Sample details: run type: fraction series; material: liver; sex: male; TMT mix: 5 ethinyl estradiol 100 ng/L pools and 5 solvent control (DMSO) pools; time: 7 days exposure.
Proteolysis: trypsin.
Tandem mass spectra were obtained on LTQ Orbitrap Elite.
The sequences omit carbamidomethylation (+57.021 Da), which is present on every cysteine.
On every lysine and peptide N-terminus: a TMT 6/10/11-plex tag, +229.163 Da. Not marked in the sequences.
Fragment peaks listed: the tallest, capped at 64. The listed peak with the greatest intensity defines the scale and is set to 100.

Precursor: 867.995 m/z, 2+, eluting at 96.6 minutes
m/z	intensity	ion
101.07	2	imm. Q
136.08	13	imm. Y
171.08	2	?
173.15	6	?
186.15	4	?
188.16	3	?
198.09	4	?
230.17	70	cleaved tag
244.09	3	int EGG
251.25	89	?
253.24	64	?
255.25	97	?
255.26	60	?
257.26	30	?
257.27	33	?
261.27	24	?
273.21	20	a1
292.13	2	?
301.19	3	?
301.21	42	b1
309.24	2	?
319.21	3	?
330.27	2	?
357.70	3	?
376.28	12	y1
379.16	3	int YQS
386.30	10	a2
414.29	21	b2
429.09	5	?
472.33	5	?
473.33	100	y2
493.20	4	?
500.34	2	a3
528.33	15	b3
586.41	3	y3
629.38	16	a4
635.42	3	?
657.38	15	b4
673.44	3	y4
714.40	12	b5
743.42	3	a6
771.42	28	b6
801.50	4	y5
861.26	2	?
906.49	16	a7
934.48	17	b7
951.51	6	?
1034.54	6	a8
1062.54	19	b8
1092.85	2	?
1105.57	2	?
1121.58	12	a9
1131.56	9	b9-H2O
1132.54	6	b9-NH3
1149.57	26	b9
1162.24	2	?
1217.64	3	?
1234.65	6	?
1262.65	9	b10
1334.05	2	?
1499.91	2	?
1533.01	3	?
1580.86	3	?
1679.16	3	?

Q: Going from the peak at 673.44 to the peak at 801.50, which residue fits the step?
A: The residue matching the gap of 128.06 is glutamine (Q), residue mass 128.06.

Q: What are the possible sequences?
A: ALNEGGYQSIPK
Confidence: near certain
Runners-up: none in contention

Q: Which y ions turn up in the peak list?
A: y1, y2, y3, y4 and y5.